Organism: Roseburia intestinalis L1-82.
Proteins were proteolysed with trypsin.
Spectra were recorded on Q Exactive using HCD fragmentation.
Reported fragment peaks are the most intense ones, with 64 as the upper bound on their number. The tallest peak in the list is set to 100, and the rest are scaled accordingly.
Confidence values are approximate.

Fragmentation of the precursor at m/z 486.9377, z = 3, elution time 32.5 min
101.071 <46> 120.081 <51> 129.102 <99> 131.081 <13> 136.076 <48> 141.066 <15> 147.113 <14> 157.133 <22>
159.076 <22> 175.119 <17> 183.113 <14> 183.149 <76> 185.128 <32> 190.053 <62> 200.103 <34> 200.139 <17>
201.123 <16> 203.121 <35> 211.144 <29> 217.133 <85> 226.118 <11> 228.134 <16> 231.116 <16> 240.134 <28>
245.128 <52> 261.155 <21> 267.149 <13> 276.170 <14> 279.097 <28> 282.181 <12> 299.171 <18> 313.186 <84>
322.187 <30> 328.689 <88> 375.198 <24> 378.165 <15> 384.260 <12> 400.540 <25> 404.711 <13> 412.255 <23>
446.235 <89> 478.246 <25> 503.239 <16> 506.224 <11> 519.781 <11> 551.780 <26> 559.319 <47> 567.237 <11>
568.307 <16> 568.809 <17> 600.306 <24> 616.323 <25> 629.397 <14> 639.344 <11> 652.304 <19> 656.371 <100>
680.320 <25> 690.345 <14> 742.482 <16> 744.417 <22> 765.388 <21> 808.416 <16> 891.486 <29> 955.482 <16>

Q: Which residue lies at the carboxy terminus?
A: Lysine, K.

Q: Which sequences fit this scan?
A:
1. IAQVYDIPIANNK - 99%

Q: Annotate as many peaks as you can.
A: 101.07: imm Q | 129.10: y1-H2O | 131.08: y2²⁺ | 136.08: imm Y | 147.11: y1 | 157.13: a2 | 185.13: b2 | 261.16: y2 | 282.18: PIA internal | 299.17: AQV internal | 313.19: b3 | 328.69: y6²⁺ | 375.20: y3 | 378.17: VYD internal | 384.26: a4 | 412.26: b4 | 446.24: y4 | 506.22: QVYD internal | 559.32: y5 | 639.34: y6-NH3 | 656.37: y6 | 690.35: b6
Looks chimeric with: ASVPFFKLM(+15.99)NMR, charge 3, m/z 486.25; its peaks: 159.08: b2 | 175.12: y1 | 567.24: y4 | 680.32: y5 | 808.42: y6 | 955.48: y7